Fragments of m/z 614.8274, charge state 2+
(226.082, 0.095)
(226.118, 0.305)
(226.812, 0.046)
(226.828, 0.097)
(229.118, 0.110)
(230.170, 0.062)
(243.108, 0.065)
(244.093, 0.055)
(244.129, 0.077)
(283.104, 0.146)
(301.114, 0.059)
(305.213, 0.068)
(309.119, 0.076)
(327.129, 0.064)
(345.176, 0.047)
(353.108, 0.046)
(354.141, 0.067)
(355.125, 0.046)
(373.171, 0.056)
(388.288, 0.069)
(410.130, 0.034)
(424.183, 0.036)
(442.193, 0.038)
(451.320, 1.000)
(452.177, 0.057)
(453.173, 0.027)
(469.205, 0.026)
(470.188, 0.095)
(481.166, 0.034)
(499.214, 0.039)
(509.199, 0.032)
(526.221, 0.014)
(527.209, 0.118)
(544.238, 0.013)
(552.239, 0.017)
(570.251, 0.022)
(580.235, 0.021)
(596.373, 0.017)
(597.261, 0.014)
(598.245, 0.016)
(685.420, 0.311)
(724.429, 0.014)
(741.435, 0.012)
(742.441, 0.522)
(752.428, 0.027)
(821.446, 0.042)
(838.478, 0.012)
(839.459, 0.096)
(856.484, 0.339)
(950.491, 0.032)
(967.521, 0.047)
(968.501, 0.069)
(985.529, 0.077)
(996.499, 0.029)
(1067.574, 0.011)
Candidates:
* GSVENGAYK(tmtpro) 0.99
Mods: a TMTpro tag on K9
Elemental formula: C47[13C]7H86N12[15N]2O18
Matched intensity: 78%
Bonds covered: 5 of 8
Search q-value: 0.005
Neutral mass: 1227.640 Da
Residues whose order the peaks leave open: G1-V3, A7-Y8
Matched peaks: 451.32 is y1 +K(tmtpro), 685.42 is y3 +AY, 742.44 is y4 +G, 856.48 is y5 +N, 985.53 is y6 +E, 244.13 is b3 +GSV, 373.17 is b4 +E, 544.24 is b6 +NG, 596.37 is y2-H2O, 724.43 is y4-H2O, 839.46 is y5-NH3, 967.52 is y6-H2O, 968.50 is y6-NH3, 1067.57 is y7-NH3, 226.12 is b3-H2O, 469.21 is b5-H2O, 470.19 is b5-NH3, 526.22 is b6-H2O, 527.21 is b6-NH3, 597.26 is b7-H2O, 598.25 is b7-NH3, 345.18 is a4, 226.08 is int(EN-H2O), 229.12 is int(VE), 243.11 is int(NGA), 244.09 is int(EN), 283.10 is int(ENG-H2O), 301.11 is int(ENG), 305.21 is cleaved tag

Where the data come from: The proteins underwent trypsin digestion. Note that the instrument was Orbitrap Fusion Lumos.